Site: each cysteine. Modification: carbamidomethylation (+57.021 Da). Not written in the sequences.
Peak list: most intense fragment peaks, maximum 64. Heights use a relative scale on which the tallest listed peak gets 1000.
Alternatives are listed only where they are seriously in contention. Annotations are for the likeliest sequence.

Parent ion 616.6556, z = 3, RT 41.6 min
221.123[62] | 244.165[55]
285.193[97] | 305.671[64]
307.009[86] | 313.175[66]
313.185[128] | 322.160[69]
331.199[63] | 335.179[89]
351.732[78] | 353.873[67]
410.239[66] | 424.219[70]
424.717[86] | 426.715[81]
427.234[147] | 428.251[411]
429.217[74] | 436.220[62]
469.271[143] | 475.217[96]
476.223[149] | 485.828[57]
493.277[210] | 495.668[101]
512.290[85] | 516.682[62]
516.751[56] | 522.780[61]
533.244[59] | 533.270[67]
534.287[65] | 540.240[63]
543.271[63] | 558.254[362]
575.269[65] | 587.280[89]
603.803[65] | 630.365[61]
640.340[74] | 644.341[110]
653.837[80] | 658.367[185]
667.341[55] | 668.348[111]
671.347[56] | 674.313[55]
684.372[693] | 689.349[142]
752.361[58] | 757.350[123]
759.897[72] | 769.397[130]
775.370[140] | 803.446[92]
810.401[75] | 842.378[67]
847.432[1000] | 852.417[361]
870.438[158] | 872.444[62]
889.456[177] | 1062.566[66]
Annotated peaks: [(244.165, "y2+"), (285.193, "a3+"), (313.185, "b3+"), (331.199, "y3+"), (410.239, "b4+"), (424.219, "y8++"), (428.251, "y4+"), (475.217, "internal-PTFE"), (493.277, "b5-H2O+"), (522.780, "y10-NH3++"), (630.365, "a6+"), (640.340, "b6-H2O+"), (658.367, "b6+"), (667.341, "y7-NH3+"), (684.372, "y7+"), (689.349, "internal-PTFETI"), (769.397, "b7-H2O+"), (847.432, "y8+"), (870.438, "b8-H2O+")]
Best hit: QAIPTFETIYGQAPSPK (99%)
Formula: C85H130N20O26
Monoisotopic mass: 1846.9465 Da
Precursor mass error: -0.8 ppm
Share of listed intensity explained: 47%
Species: Caulobacter vibrioides
Measured neutral mass: 1846.945 Da

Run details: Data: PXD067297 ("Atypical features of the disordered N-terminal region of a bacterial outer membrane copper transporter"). The sample material stems from Caulobacter vibrioides NA1000. Conditions of this sample: strain: NA1000; medium: PYE. The sample was digested using trypsin. Instrument: timsTOF Pro.